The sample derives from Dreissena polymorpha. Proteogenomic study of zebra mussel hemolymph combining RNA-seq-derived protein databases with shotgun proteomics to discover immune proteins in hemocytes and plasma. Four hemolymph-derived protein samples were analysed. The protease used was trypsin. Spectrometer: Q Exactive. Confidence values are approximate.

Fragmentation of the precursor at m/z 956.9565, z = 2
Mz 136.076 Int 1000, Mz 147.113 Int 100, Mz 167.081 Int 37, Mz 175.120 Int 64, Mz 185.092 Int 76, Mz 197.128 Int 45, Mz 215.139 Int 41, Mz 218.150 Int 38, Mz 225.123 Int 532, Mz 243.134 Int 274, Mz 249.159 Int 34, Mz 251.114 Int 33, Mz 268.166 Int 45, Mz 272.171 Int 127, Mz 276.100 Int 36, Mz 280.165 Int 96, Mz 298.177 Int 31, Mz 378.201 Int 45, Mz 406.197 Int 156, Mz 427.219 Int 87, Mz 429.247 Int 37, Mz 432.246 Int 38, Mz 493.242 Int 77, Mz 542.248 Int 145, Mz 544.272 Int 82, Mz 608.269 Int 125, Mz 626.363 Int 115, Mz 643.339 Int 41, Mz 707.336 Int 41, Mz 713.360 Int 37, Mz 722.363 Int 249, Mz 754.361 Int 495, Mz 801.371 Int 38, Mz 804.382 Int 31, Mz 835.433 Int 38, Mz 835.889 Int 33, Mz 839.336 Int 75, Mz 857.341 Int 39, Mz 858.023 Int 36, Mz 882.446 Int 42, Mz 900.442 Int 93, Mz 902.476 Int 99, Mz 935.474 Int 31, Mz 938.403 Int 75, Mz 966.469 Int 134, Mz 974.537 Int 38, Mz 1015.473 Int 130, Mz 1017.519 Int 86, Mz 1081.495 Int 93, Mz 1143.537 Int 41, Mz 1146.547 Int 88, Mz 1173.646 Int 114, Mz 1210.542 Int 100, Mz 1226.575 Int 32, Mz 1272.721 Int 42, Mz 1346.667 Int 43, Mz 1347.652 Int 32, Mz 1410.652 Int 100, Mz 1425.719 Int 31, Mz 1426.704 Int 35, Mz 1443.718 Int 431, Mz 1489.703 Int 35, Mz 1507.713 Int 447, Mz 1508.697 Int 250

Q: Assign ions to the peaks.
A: {"immonium Y": 136.076, "y1": 147.113, "int(PS-H2O)": 167.081, "int(PS)": 185.092, "a2": 215.139, "y2": 218.150, "b2-H2O": 225.123, "b2": 243.134, "int(QM[Oxidation])": 276.100, "int(PSL-H2O)": 280.165, "int(PSL)": 298.177, "a3": 378.201, "b3": 406.197, "int(PSLE)": 427.219, "y4-CH4SO": 429.247, "y4": 493.242, "int(PSLED)": 542.248, "y5-CH4SO": 544.272, "y5": 608.269, "y6-CH4SO": 643.339, "y6": 707.336, "y13-CH4SO++": 722.363, "y13++": 754.361, "y7": 835.433, "y14++": 835.889, "y8-CH4SO": 902.476, "y8": 966.469, "y9": 1081.495, "y10-CH4SO": 1146.547, "y10": 1210.542, "y12-CH4SO": 1346.667, "y12": 1410.652, "y13-CH4SO": 1443.718, "y13-H2O": 1489.703, "y13": 1507.713}

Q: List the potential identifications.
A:
- [Acetyl]-SLYPSLEDMKVDQM[Oxidation]AK (prob. 99%)

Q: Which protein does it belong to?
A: PDZ domain-containing protein (DPMN_083918, A0A9D3Y9V6), residues 2 to 17.

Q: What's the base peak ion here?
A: At m/z 136.076 the ion is immonium Y, which denotes the immonium ion of tyrosine.